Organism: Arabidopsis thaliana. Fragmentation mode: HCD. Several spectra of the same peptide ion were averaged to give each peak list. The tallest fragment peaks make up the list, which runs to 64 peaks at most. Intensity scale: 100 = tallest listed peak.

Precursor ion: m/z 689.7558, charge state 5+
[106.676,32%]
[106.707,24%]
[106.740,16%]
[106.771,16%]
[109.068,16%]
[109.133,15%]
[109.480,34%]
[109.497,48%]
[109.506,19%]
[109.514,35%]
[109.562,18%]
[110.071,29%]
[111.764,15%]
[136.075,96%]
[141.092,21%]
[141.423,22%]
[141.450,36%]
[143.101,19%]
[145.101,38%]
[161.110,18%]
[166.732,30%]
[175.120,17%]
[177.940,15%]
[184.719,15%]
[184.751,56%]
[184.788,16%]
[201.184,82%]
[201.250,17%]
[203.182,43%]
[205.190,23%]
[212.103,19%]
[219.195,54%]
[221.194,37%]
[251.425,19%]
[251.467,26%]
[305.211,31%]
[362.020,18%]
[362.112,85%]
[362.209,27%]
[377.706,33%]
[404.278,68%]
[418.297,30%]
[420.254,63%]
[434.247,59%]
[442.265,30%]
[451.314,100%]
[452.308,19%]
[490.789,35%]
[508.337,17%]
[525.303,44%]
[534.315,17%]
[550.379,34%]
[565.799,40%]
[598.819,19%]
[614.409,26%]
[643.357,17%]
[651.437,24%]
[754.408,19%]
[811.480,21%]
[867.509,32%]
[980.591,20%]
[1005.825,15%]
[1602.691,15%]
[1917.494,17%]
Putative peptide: [iTRAQ8plex]-HTGPGILSM[Oxidation]ANAGPNTN[Deamidated]GSQFFIC[Carbamidomethyl]TVK[iTRAQ8plex]
Confidence: 0.55
Alternatives: [iTRAQ8plex]-HTGPGILSM[Oxidation]ANAGPN[Deamidated]TNGSQFFIC[Carbamidomethyl]TVK[iTRAQ8plex] (0.10); [iTRAQ8plex]-HTGPGILSM[Oxidation]AN[Deamidated]AGPNTNGSQFFIC[Carbamidomethyl]TVK[iTRAQ8plex] (0.10); [iTRAQ8plex]-HTGPGILSM[Oxidation]ANAGPNTNGSQ[Deamidated]FFIC[Carbamidomethyl]TVK[iTRAQ8plex] (0.10)
Taxon: Arabidopsis thaliana
Identified fragments, taking the likeliest candidate:
110.071	immonium H
212.103	internal-GPG
305.211	whole tag
377.706	b5++
434.247	b6++
442.265	b1
451.314	y1
490.789	b7++
525.303	b2-H2O
534.315	b8++
550.379	y2
598.819	b9-H2O++
643.357	b10++
651.437	y3
754.408	b5
811.480	y4
867.509	b6
980.591	b7